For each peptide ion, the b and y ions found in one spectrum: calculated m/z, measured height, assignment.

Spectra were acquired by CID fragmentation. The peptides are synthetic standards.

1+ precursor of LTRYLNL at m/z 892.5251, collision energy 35
[
371.240 10 <b3>;
534.303 4 <b4>;
647.388 6 <b5>;
678.393 9 <y5>;
761.430 29 <b6>;
779.441 100 <y6>
]

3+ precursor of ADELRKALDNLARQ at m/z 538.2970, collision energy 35
[
187.071 9 <b2>;
303.178 7 <y2>;
316.114 7 <b3>;
357.201 4 <b6 2+>;
358.688 2 <y6 2+>;
374.215 84 <y3>;
392.719 16 <b7 2+>;
415.230 2 <y7 2+>;
429.198 2 <b4>;
449.261 19 <b8 2+>;
450.749 5 <y8 2+>;
487.299 46 <y4>;
506.775 100 <b9 2+>;
514.796 35 <y9 2+>;
563.796 12 <b10 2+>;
585.299 11 <b5>;
592.847 14 <y10 2+>;
601.342 100 <y5>;
620.338 7 <b11 2+>;
649.389 33 <y11 2+>;
655.857 2 <b12 2+>;
713.394 42 <b6>;
716.369 53 <y6>;
733.907 91 <b13 2+>;
771.423 19 <y13 2+>;
784.431 7 <b7>;
829.453 16 <y7>;
897.515 4 <b8>;
900.490 5 <y8>;
1012.542 4 <b9>
]

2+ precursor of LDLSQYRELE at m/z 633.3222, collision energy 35
[
229.118 6 <b2>;
261.145 6 <y2>;
342.202 6 <b3>;
390.187 2 <y3>;
419.209 1 <y6 2+>;
429.234 6 <b4>;
438.732 2 <b7 2+>;
462.725 4 <y7 2+>;
503.254 19 <b8 2+>;
519.267 16 <y8 2+>;
546.288 100 <y4>;
557.293 9 <b5>;
559.796 72 <b9 2+>;
576.780 2 <y9 2+>;
709.352 41 <y5>;
720.356 7 <b6>;
837.410 22 <y6>;
876.457 15 <b7>;
924.442 34 <y7>;
1005.500 27 <b8>;
1037.526 14 <y8>;
1118.584 25 <b9>;
1152.553 4 <y9>
]

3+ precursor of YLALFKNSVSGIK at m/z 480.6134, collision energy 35
[
277.155 13 <b2>;
317.218 2 <y3>;
348.192 3 <b3>;
404.250 5 <y4>;
416.748 3 <y8 2+>;
461.276 5 <b4>;
469.261 2 <b8 2+>;
490.282 4 <y9 2+>;
546.824 8 <y10 2+>;
582.343 100 <y11 2+>;
590.351 3 <y6>;
608.344 2 <b5>;
638.885 8 <y12 2+>;
704.394 2 <y7>
]

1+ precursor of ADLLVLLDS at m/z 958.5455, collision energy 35
[
413.239 3 <b4>;
512.308 17 <b5>;
546.313 5 <y5>;
625.392 51 <b6>;
659.397 34 <y6>;
738.476 100 <b7>;
772.482 7 <y7>;
853.503 73 <b8>;
887.508 6 <y8>
]

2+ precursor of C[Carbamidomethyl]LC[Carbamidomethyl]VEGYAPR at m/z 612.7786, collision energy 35
[
175.119 2 <y1>;
272.172 37 <y2>;
274.122 27 <b2>;
343.209 63 <y3>;
434.153 37 <b3>;
476.221 10 <y8 2+>;
506.272 15 <y4>;
533.221 28 <b4>;
563.294 67 <y5>;
662.264 23 <b5>;
692.336 77 <y6>;
719.285 5 <b6>;
791.405 48 <y7>;
882.348 31 <b7>;
951.435 100 <y8>;
953.386 35 <b8>;
1050.438 3 <b9>;
1064.519 1 <y9>
]

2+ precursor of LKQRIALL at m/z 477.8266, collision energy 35
[
242.186 9 <b2>;
245.186 8 <y2>;
320.219 3 <b5 2+>;
355.737 15 <b6 2+>;
370.245 3 <b3>;
412.279 100 <b7 2+>;
421.285 29 <y7 2+>;
429.307 1 <y4>;
526.346 3 <b4>;
585.408 7 <y5>;
639.430 8 <b5>;
710.467 20 <b6>;
713.467 49 <y6>;
823.551 7 <b7>;
841.562 3 <y7>
]

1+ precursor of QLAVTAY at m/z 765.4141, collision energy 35
[
242.150 3 <b2>;
253.118 1 <y2>;
313.187 11 <b3>;
354.166 7 <y3>;
412.255 26 <b4>;
453.234 9 <y4>;
513.303 19 <b5>;
524.271 8 <y5>;
584.340 100 <b6>
]

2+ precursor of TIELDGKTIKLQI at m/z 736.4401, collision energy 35
[
215.139 7 <b2>;
260.160 4 <y2>;
344.182 17 <b3>;
358.239 7 <y6 2+>;
373.245 8 <y3>;
422.287 3 <y7 2+>;
450.797 4 <y8 2+>;
457.266 10 <b4>;
486.274 1 <b9 2+>;
501.340 24 <y4>;
508.311 7 <y9 2+>;
550.322 4 <b10 2+>;
564.853 18 <y10 2+>;
572.293 19 <b5>;
606.864 25 <b11 2+>;
614.424 20 <y5>;
629.314 40 <b6>;
670.893 100 <b12 2+>;
685.916 5 <y12 2+>;
715.471 49 <y6>;
757.409 16 <b7>;
843.566 8 <y7>;
858.457 14 <b8>;
900.588 42 <y8>;
971.541 30 <b9>;
1015.615 29 <y9>;
1099.636 25 <b10>;
1128.699 19 <y10>;
1212.720 40 <b11>;
1257.741 14 <y11>
]

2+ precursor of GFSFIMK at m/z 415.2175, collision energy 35
[
147.113 4 <y1>;
205.097 32 <b2>;
278.153 4 <y2>;
292.129 5 <b3>;
386.707 8 <y6 2+>;
391.237 3 <y3>;
538.306 6 <y4>;
552.282 3 <b5>;
625.338 100 <y5>;
683.322 7 <b6>
]

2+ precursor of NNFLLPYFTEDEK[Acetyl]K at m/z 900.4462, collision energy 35
[
376.162 13 <b3>;
489.246 10 <b4>;
561.288 1 <y4>;
602.330 19 <b5>;
656.327 1 <y10 2+>;
690.330 1 <y5>;
786.403 3 <y12 2+>;
791.378 4 <y6>;
827.393 2 <b13 2+>;
862.446 1 <b7>;
938.447 3 <y7>;
1009.514 2 <b8>;
1101.510 2 <y8>;
1198.563 100 <y9>;
1311.647 21 <y10>;
1424.731 7 <y11>;
1571.799 2 <y12>;
1653.780 1 <b13>
]